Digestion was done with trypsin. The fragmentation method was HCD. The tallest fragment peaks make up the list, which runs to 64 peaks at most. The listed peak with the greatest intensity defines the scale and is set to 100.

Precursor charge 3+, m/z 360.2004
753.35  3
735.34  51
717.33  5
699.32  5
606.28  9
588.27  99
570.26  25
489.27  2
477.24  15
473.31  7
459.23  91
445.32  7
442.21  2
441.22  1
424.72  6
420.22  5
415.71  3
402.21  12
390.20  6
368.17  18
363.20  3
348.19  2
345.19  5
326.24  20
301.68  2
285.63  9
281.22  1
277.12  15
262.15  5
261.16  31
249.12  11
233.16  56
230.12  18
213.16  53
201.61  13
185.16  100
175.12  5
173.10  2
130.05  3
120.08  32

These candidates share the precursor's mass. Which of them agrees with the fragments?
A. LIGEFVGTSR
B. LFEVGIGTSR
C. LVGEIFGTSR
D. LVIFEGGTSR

D

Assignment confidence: almost certain
Peak labels: 175.12 -> y1, 262.15 -> y2, 363.20 -> y3, 420.22 -> y4, 477.24 -> y5, 606.28 -> y6, 753.35 -> y7, 213.16 -> b2, 326.24 -> b3, 473.31 -> b4, 345.19 -> y3-H2O, 173.10 -> y3-H2O²⁺, 402.21 -> y4-H2O, 201.61 -> y4-H2O²⁺, 459.23 -> y5-H2O, 230.12 -> y5-H2O²⁺, 588.27 -> y6-H2O, 735.34 -> y7-H2O, 368.17 -> y7-H2O²⁺, 424.72 -> y8-H2O²⁺, 185.16 -> a2, 445.32 -> a4, 233.16 -> int IF-CO, 249.12 -> int FE-CO, 261.16 -> int IF, 277.12 -> int FE, 390.20 -> int IFE, 489.27 -> int VIFE, 120.08 -> immonium F